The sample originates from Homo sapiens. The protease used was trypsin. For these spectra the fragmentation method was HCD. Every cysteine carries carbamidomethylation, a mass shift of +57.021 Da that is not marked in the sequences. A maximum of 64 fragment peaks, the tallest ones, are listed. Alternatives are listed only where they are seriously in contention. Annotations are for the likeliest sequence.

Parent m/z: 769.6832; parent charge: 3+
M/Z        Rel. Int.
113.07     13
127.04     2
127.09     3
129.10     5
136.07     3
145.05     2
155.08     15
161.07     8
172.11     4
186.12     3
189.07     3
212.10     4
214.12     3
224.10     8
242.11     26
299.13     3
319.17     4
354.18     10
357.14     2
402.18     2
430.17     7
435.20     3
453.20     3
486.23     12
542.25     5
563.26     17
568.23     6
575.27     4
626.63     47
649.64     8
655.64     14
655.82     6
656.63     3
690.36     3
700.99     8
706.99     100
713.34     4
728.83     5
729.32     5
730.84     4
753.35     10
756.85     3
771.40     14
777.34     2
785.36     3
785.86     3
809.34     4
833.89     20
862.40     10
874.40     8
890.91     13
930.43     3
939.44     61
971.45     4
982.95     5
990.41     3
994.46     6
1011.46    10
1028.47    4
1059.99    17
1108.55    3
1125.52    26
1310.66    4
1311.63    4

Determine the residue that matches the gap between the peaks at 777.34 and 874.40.
Gap of 97.06 observed, consistent with residue mass 97.05 for proline (P).

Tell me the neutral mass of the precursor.
That works out to 2306.028 Da: (m/z − 1.00728) × 3.

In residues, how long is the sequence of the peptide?
Length: 26 residues.

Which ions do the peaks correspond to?
706.99 = y24^3 | 939.44 = y21^2 | 1125.52 = y12 | 242.11 = int. PGS | 833.89 = y18^2 | 1059.99 = y24^2 | 563.26 = y12^2 | 155.08 = int. PG | 890.91 = y20^2 | 486.23 = y10^2 | 862.40 = y19^2 | 1011.46 = y23^2 | 874.40 = y9 | 224.10 = int. PGS-H2O | 161.07 = a2 | 430.17 = b5 | 655.82 = y14^2 | 982.95 = y22^2 | 542.25 = int. PGSDGK | 319.17 = y3 | 713.34 = y15^2 | 1028.47 = y11 | 971.45 = y10 | 212.10 = int. PGG | 186.12 = int. GK | 189.07 = b2 | 785.86 = y17^2 isotope | 756.85 = y16^2 | 785.36 = y17^2 | 127.09 = int. PG-CO | 930.43 = b22^2 | 299.13 = int. GSPG | 453.20 = int. PGSPGG | 357.14 = int. PGSD | 777.34 = y8 | 402.18 = a5

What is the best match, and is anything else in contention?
{"GMPGSPGGPGSDGKPGPPGSQGESGR": "99%"}